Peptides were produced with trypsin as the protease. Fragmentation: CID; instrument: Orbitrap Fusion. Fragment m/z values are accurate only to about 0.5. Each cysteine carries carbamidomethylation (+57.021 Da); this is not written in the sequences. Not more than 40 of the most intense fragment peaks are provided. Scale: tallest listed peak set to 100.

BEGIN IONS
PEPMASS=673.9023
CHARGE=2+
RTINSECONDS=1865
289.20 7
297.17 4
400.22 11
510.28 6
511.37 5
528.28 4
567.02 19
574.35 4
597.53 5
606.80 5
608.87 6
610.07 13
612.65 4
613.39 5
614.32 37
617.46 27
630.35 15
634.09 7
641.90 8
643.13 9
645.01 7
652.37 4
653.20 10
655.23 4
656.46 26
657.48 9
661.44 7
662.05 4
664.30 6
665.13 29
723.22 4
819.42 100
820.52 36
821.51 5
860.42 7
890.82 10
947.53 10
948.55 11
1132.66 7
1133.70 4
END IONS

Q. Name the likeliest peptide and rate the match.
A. ITGQKPIVTYAR
P(correct): 0.99

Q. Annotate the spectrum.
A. 400.22 (b4); 528.28 (b5); 567.02 (y10++); 617.46 (y11++); 665.13 (p-H2O++); 819.42 (y7); 820.52 (y7 13C); 947.53 (y8); 1132.66 (y10); 1133.70 (y10 13C)

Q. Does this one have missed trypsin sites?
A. No site was missed.

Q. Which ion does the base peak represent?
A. The ion y7 gives the peak at m/z 819.42; it corresponds to the last 7 residues (PIVTYAR), charge 1+.

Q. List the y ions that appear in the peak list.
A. y7, y8, y10 and y11.

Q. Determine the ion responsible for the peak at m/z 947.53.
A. Ion y8 is the peak at m/z 947.53: the last 8 residues (KPIVTYAR), charge 1+.